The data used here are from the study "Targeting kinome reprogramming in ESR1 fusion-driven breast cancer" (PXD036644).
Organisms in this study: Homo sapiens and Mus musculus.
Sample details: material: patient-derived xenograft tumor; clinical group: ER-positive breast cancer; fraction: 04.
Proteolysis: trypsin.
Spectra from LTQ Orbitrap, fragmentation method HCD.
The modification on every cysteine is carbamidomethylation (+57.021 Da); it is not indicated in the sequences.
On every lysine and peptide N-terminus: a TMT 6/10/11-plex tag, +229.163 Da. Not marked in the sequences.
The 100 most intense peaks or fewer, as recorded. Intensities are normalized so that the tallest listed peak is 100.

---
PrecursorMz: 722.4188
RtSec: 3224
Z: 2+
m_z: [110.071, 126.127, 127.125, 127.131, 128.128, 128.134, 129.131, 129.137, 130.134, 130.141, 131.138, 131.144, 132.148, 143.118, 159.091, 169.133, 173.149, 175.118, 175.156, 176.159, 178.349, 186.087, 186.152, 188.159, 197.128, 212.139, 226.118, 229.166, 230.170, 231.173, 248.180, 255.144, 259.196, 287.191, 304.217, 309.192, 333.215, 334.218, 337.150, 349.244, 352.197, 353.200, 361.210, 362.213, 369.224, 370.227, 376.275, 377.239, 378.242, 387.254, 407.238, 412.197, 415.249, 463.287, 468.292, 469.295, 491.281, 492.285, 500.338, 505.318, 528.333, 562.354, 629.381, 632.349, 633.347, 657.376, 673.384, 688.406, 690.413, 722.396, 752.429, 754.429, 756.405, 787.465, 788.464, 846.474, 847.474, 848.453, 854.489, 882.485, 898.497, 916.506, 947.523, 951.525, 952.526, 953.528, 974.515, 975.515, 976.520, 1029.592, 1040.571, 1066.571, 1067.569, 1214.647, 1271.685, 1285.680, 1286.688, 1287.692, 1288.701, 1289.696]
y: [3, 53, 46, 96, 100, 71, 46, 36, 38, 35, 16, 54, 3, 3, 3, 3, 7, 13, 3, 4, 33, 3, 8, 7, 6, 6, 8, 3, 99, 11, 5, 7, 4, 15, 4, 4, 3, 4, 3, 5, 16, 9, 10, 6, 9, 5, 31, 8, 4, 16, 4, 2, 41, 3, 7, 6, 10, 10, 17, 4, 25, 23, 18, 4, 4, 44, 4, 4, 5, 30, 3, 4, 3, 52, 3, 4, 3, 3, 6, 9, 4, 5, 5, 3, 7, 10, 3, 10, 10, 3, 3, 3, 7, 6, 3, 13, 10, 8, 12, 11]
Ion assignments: 128.128 [reporter], 230.170 [whole tag], 127.131 [reporter], 128.134 [reporter], 131.144 [reporter], 126.127 [reporter], 787.465 [y4+], 127.125 [reporter], 129.131 [reporter], 657.376 [b4+], 415.249 [b2+], 130.134 [reporter], 129.137 [reporter], 130.141 [reporter], 376.275 [y1+], 528.333 [b3+], 562.354 [y2+], 629.381 [a4+], 500.338 [a3+], 387.254 [a2+], 131.138 [reporter], 287.191 [b1+], 231.173 [whole tag M+1], 882.485 [b6+], 854.489 [a6+], 690.413 [y3+], 916.506 [y5+], 259.196 [a1+], 754.429 [b5+], 673.384 [y3-NH3+], 898.497 [y5-H2O+], 132.148 [reporter M+1], 1029.592 [y6+], 788.464 [y4+ M+1], 159.091 [imm. W], 412.197 [internal-PQW]
Proposed sequence: GQLEPQWK
How sure: secure
Modifications: only the fixed ones
Precursor error: -3.9 ppm
Backbone bonds with an ion: 7 of 7
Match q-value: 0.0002
Taxon: Homo sapiens
Order not shown by the fragments: none
Apparently also in the isolation window: FNPVTGEVPPR, 2+, precursor 721.40. Ions: 175.118 [y1+], 369.224 [y3+], 468.292 [y4+], 491.281 [b2+], 951.525 [y9+], 974.515 [b7+]